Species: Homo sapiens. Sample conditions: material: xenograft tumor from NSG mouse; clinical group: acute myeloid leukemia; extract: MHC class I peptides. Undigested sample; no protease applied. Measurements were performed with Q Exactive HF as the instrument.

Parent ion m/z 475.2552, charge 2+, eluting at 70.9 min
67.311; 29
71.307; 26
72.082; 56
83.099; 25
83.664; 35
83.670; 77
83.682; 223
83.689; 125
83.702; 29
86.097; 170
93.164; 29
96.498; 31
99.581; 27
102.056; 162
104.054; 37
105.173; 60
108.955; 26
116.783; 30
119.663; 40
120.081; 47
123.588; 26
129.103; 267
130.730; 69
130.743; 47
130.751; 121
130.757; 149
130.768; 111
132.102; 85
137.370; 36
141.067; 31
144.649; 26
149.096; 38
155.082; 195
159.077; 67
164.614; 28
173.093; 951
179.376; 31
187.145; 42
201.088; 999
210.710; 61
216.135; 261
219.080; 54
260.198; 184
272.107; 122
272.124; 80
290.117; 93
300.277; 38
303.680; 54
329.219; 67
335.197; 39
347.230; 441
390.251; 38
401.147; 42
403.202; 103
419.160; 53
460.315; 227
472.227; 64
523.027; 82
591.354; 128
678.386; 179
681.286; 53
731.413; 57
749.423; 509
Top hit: AEASMISKL
How sure: almost certain
Not ruled out: n/a
PTMs: none; Monoisotopic mass: 948.4950 Da; Precursor error: +0.9 ppm; Explained intensity: 66%; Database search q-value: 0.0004; Organism: Homo sapiens; Order not fixed by the main ion series: A1-E2
Labelled peaks:
y1	132.102
y2	260.198
y3	347.230
y4	460.315
y5	591.354
y6	678.386
y7	749.423
b2	201.088
b3	272.124
y3-H2O	329.219
y7-H2O	731.413
a2	173.093
int AS-H2O	141.067
int AS	159.077
int SK	216.135
int SM	219.080
int ASM-H2O	272.107
int ASM	290.117
int ASMI	403.202
int EASM	419.160
immonium L/I	86.097
immonium E	102.056
immonium M	104.054